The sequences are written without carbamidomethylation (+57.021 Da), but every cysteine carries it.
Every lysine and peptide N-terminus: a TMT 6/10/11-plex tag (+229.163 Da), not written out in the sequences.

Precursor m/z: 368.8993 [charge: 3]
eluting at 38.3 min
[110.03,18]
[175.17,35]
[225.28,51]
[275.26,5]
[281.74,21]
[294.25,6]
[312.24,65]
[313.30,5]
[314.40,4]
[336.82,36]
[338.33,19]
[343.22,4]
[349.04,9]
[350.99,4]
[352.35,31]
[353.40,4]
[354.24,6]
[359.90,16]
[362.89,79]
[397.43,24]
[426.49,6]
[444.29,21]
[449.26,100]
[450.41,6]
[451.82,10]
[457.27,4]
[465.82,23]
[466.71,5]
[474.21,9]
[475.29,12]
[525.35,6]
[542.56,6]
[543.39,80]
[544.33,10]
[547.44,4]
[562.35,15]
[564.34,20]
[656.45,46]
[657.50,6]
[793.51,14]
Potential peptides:
#1 LTVIHHR (99%)
Chemical formula: C47[13C]4H86N15[15N]O11; Calculated mass: 1103.6767 Da; Error: -0.5 ppm; Share of listed intensity explained: 75%; Bonds covered: 6 of 6; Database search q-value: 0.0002; Species: Paratrimastix pyriformis; Residues the ladder does not order: none
Annotation: 110.03 [imm. H] | 175.17 [y1] | 225.28 [y3++] | 281.74 [y4++] | 294.25 [y2-H2O] | 312.24 [y2] | 343.22 [b1] | 362.89 [p-H2O+++] | 397.43 [b5++] | 444.29 [b2] | 449.26 [y3] | 450.41 [y3 M+1] | 465.82 [b6++] | 525.35 [b3-H2O] | 543.39 [b3] | 544.33 [b3 M+1] | 562.35 [y4] | 656.45 [b4] | 657.50 [b4 M+1] | 793.51 [b5]

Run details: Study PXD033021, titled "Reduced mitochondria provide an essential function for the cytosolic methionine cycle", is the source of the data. Organism: Paratrimastix pyriformis. Recorded for this sample: material: cells; tmt channels: differential centrifugation subcellular fractions (LOPIT). Digestion of the proteins employed trypsin. How were the spectra acquired? On Orbitrap Fusion, using CID. Fragment m/z values are accurate only to about 0.5.